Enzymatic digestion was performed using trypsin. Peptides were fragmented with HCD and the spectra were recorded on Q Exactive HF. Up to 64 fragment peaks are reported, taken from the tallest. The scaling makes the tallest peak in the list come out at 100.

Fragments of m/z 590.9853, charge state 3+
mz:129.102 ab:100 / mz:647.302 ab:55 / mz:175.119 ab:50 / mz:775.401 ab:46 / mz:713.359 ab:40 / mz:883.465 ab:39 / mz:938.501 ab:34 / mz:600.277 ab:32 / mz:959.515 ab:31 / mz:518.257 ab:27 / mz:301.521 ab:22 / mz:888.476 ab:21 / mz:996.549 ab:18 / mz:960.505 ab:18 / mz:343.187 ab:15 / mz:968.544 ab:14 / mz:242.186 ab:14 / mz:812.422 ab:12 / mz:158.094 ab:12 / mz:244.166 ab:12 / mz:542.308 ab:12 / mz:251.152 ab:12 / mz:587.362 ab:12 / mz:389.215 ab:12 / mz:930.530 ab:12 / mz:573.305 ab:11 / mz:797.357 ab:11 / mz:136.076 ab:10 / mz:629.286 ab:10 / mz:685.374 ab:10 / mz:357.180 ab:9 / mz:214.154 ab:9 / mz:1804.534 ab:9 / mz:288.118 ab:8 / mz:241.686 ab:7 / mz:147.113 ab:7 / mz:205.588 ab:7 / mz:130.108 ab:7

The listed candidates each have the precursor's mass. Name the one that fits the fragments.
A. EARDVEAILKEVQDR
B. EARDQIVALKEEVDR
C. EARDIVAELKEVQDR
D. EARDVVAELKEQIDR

Select B (EARDQIVALKEEVDR). The counts of b and y ions that match are 1 for A, 13 for B, 1 for C and 1 for D.

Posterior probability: 99%
Annotated peaks: 175.119 = y1, 389.215 = y3, 518.257 = y4, 647.302 = y5, 775.401 = y6, 888.476 = y7, 959.515 = y8, 600.277 = b5, 713.359 = b6, 357.180 = b6^2, 812.422 = b7, 883.465 = b8, 996.549 = b9, 158.094 = y1-NH3, 629.286 = y5-H2O, 242.186 = LK internal